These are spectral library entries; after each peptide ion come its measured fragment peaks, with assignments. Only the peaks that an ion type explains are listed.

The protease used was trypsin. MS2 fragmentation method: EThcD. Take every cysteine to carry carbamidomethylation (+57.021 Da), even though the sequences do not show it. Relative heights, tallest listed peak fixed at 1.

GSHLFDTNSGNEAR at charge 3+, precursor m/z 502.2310
mz:299.146 ab:0.16 (c3) | mz:436.699 ab:0.20 (b8++) | mz:480.213 ab:0.23 (b9++) | mz:496.227 ab:0.91 (parent-H2O+++) | mz:496.557 ab:1.00 (parent-NH3+++)
mz:546.262 ab:0.35 (y5) | mz:617.274 ab:0.13 (z6) | mz:633.291 ab:0.31 (y6) | mz:674.324 ab:0.25 (c6) | mz:832.365 ab:0.34 (z8)
mz:889.415 ab:0.16 (c8) | mz:890.413 ab:0.17 (c8 13C) | mz:947.390 ab:0.18 (z9) | mz:1033.467 ab:0.35 (c10) | mz:1147.510 ab:0.32 (c11)
mz:1207.543 ab:0.31 (z11) | mz:1276.554 ab:0.17 (c12) | mz:1347.589 ab:0.24 (c13)
Reliability: very strong, 99%

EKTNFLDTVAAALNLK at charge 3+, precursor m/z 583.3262
mz:275.170 ab:0.47 (c2) | mz:376.218 ab:0.20 (c3) | mz:487.323 ab:0.22 (y4) | mz:490.260 ab:0.22 (c4) | mz:515.761 ab:0.28 (b9-H2O++)
mz:524.767 ab:0.92 (b9++) | mz:542.340 ab:0.35 (z5) | mz:558.358 ab:0.41 (y5) | mz:560.284 ab:0.38 (b10++) | mz:577.319 ab:0.53 (parent-H2O+++)
mz:595.804 ab:0.21 (b11++) | mz:613.376 ab:0.32 (z6) | mz:629.395 ab:0.17 (y6) | mz:700.431 ab:1.00 (y7) | mz:809.938 ab:0.40 (c15++)
mz:1136.589 ab:0.18 (c10) | mz:1207.622 ab:0.51 (c11) | mz:1259.702 ab:0.30 (z12) | mz:1260.703 ab:0.31 (z12 13C) | mz:1391.736 ab:0.39 (c13)
mz:1474.788 ab:0.60 (z14) | mz:1505.780 ab:0.43 (c14)
Reliability: very strong, 99%

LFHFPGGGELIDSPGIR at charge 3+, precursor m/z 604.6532
mz:415.245 ab:0.52 (c3) | mz:513.290 ab:0.35 (z5) | mz:528.269 ab:0.59 (b10++) | mz:529.309 ab:0.31 (y5) | mz:584.811 ab:1.00 (b11++)
mz:628.317 ab:0.22 (z6) | mz:642.324 ab:0.26 (b12++) | mz:644.335 ab:0.92 (y6) | mz:659.365 ab:0.30 (c5) | mz:685.841 ab:0.19 (b13++)
mz:757.419 ab:0.34 (y7) | mz:768.389 ab:0.53 (z15++) | mz:773.408 ab:0.28 (c7) | mz:830.430 ab:0.59 (c8) | mz:841.922 ab:0.30 (z16++)
mz:842.425 ab:0.37 (z16++ 13C) | mz:854.485 ab:0.50 (z8) | mz:959.472 ab:0.52 (c9) | mz:983.526 ab:0.56 (z9) | mz:1040.547 ab:0.32 (z10)
mz:1185.639 ab:0.66 (c11) | mz:1300.666 ab:0.42 (c12) | mz:1398.710 ab:0.66 (z14) | mz:1414.728 ab:0.23 (y14) | mz:1541.770 ab:0.30 (c15)
mz:1542.773 ab:0.34 (c15 13C) | mz:1654.854 ab:0.45 (c16) | mz:1655.859 ab:0.58 (c16 13C)
Reliability: very strong, 99%